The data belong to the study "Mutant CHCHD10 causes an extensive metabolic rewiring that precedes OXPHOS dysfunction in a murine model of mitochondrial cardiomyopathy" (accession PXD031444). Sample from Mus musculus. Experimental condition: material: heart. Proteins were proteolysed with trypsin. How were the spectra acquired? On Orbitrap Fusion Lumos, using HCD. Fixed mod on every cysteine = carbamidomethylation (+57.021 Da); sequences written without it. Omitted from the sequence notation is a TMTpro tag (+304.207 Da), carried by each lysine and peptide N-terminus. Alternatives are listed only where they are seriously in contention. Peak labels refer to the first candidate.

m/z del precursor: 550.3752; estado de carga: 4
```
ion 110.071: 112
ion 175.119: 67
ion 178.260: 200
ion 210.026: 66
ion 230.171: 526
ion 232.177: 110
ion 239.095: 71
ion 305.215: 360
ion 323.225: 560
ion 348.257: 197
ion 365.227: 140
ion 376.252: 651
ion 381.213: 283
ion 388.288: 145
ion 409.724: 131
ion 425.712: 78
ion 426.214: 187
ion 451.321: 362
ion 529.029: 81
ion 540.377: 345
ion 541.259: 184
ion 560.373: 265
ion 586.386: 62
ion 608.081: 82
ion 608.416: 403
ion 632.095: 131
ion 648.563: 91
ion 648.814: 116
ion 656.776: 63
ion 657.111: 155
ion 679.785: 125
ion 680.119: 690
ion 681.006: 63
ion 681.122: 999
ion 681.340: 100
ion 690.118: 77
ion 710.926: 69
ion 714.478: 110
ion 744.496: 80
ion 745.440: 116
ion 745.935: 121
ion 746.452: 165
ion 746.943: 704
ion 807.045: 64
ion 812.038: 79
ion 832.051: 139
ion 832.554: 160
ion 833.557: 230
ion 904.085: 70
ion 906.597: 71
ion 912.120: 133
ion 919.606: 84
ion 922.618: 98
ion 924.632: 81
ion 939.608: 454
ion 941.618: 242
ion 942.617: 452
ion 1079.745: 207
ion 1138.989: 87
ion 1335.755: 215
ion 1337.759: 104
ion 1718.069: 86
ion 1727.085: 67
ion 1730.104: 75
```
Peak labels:
y1 451.32
y4 1079.75
y4^2+ 540.38
y6^2+ 807.05
y8^2+ 912.12
y8^3+ 608.42
b1 376.25
b3 586.39
b5^2+ 560.37
a1 348.26
PLTK internal 744.50
whole tag 305.22
Top hit: APLTKPVKK
Confidence: 95%
Bond coverage: 4 of 8 | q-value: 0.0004 | Source protein: Cell cycle exit and neuronal differentiation protein 1 (Cend1, Q9JKC6) | Precursor neutral mass: 2197.472 Da | Order taken from the database: P2-L3, T4-K5, P6-K8